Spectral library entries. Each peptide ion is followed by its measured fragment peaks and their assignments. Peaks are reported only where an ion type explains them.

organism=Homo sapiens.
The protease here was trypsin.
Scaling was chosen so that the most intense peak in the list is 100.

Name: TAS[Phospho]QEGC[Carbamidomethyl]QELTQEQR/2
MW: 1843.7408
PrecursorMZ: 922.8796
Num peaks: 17
432.219 3 y3
499.216 2 b5-H3PO4
560.278 4 y4
597.192 4 b5
661.327 8 y5
716.269 1 b7-H3PO4
774.410 4 y6
903.452 1 y7
942.304 1 b8
973.368 1 b9-H3PO4
1071.352 1 b9
1086.453 1 b10-H3PO4
1248.561 2 y10
1377.606 1 y11
1574.689 5 y13-H3PO4
1672.671 3 y13
1844.751 100 prec
Posterior probability: 95%